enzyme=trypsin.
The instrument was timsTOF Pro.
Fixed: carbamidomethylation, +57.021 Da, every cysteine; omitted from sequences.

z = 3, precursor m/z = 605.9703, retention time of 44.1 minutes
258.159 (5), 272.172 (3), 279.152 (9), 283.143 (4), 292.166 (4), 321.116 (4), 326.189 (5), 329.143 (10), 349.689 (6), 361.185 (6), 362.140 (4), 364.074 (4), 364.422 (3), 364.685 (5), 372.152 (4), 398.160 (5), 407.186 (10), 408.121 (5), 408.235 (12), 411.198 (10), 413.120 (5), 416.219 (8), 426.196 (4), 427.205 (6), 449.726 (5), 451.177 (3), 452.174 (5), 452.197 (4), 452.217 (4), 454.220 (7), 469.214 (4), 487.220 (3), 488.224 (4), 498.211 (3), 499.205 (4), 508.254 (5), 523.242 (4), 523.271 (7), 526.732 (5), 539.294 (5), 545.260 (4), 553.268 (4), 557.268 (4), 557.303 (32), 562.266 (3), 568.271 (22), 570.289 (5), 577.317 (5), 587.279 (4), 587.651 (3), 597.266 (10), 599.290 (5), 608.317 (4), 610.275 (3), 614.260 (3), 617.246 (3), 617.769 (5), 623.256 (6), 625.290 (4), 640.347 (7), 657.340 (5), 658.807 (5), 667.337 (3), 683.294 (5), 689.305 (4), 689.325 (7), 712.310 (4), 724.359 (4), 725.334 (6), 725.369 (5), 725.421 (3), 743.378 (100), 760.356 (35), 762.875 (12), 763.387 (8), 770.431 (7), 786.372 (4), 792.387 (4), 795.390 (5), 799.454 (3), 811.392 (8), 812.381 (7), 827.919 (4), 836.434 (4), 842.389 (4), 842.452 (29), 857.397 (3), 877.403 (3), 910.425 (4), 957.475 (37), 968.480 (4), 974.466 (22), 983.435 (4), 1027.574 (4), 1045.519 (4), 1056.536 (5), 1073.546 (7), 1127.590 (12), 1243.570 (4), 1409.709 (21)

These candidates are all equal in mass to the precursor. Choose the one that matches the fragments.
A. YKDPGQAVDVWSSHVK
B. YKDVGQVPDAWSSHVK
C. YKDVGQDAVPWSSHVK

A; YKDPGQAVDVWSSHVK.

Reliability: near certain, 99%
Peaks accounted for:
557.303 → y5
279.152 → y5²⁺
743.378 → y6
842.452 → y7
957.475 → y8
1056.536 → y9
1127.590 → y10
1409.709 → y13
762.875 → y14²⁺
292.166 → b2
407.186 → b3
689.325 → b6
760.356 → b7
974.466 → b9
1073.546 → b10
539.294 → y5-H2O
725.369 → y6-H2O
487.220 → b4-NH3
842.389 → b8-NH3
411.198 → int. SSHV
498.211 → int. WSSH
568.271 → int. PGQAVD